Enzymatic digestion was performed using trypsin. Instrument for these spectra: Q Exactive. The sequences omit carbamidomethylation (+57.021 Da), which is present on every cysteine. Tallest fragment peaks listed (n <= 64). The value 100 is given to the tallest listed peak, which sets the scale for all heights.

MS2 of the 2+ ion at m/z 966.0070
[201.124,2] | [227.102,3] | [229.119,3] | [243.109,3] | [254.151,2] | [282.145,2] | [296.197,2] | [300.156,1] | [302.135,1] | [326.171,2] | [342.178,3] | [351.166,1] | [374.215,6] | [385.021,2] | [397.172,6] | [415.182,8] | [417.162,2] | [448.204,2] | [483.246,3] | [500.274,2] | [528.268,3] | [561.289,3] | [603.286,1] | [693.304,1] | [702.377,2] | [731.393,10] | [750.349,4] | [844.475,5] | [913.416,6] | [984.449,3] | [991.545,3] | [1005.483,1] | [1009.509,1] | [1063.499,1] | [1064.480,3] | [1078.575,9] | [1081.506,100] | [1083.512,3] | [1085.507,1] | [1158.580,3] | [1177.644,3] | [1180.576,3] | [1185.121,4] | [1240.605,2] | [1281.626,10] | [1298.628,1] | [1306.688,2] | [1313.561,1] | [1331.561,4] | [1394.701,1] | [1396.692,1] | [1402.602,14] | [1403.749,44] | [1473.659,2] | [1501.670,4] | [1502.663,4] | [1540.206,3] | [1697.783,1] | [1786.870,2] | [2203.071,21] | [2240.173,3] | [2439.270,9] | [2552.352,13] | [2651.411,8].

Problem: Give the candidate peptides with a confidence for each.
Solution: EGIDLPEVSFIGILDADK
Estimated probability: 0.99
Not ruled out: none found

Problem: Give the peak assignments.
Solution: 1403.75: y13 | 731.39: y7 | 1078.58: y10 | 415.18: b4 | 397.17: b4-H2O | 844.48: y8 | 991.55: y9 | 1177.64: y11 | 561.29: y5 | 528.27: b5 | 282.15: b3-H2O | 500.27: a5 | 448.20: y4 | 326.17: int(DLP) | 702.38: y13^2 | 1306.69: y12 | 300.16: b3